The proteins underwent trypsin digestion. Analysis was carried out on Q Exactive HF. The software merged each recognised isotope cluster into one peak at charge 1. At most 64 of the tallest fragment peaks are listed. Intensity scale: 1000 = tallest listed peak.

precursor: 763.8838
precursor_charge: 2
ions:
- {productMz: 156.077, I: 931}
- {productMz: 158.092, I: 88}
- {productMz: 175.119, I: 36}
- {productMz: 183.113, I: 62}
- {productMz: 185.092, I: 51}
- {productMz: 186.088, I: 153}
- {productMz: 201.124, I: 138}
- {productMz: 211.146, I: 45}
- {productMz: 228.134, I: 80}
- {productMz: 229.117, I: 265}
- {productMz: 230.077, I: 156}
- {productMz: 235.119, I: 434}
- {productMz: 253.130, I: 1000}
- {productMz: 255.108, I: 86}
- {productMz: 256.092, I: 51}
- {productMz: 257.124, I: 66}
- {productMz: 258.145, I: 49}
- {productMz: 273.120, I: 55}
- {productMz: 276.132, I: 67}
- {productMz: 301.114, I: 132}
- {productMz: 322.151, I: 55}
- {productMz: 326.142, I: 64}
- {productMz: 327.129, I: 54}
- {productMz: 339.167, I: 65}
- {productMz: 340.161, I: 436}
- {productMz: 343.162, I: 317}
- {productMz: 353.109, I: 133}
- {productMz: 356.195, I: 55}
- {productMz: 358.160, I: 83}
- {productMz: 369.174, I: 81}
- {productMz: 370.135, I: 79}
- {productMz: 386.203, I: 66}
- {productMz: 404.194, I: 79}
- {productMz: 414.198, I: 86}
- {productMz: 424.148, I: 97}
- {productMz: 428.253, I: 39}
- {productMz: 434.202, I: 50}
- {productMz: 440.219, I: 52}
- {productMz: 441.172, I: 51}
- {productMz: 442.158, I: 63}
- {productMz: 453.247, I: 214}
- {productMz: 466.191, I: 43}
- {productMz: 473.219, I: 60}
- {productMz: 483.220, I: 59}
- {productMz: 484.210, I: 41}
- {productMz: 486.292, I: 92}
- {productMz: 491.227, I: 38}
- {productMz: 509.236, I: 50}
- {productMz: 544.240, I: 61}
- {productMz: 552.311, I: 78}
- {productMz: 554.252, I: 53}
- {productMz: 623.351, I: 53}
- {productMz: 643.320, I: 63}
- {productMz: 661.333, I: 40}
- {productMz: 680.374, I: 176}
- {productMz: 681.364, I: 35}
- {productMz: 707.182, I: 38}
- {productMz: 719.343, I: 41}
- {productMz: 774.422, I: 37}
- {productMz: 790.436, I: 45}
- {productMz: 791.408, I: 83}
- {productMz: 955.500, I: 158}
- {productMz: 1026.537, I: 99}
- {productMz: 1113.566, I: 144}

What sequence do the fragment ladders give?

Precursor m/z = 763.8838, charge = 2+, neutral mass = 1525.753 Da.

y series, C-terminal residue first, counted from water plus a proton (19.018):
y1 156.077: +137.059 = H
y2 253.130: +97.053 = P
y3 340.161: +87.031 = S
y4 453.247: +113.086 = L/I
y5 552.311: +99.064 = V
y6 623.351: +71.040 = A
y7 680.374: +57.023 = G
y9 955.500: +275.126 = a gap that may be F + Q, or K + M(+15.99) (this step gives no order)
y10 1026.537: +71.037 = A
y11 1113.566: +87.029 = S
Last y ion to whole peptide (MH+): 413.19 = residues not identified by this step

b ions: N-terminus first, starting mass one proton (1.007):
b2 229.117: +228.110 = a gap that may be D + L/I, or E + V, or M + P (this step gives no order)
b3 343.162: +114.045 = N
b4 414.198: +71.036 = A
b ion 719.343: +305.145 = residues not identified by this step

Joining the ladders at b 719.343 and y 955.500: 147.08 = F
Joining the ladders at b 719.343 and y 680.374: 128.05 = Q

Partial sequence: <gap 228.110>NASAFQGAVLSPH. L stands for leucine or isoleucine, which have the same mass.

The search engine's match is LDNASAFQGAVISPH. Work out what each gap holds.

The gap of 228.110 is LD, calculated 228.111.
Whole peptide: calculated 1525.753 Da, measured 1525.753.

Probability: 0.99
Marked peaks: y1 = 156.077; y2 = 253.130; y3 = 340.161; y4 = 453.247; y5 = 552.311; y6 = 623.351; y7 = 680.374; y9 = 955.500; y10 = 1026.537; y11 = 1113.566; b2 = 229.117; b3 = 343.162; b4 = 414.198; b7 = 719.343; y2-H2O = 235.119; y3-H2O = 322.151; y8-NH3 = 791.408; b5-H2O = 483.220; b6-H2O = 554.252; a2 = 201.124; a4 = 386.203; internal NA-CO = 158.092; internal SP = 185.092; internal NA = 186.088; internal GAV = 228.134; internal DN = 230.077; internal NAS-H2O = 255.108; internal QGA = 257.124; internal NAS = 273.120; internal FQ = 276.132; internal DNA = 301.114; internal QGAV = 356.195; internal AFQG = 404.194; internal SAFQ = 434.202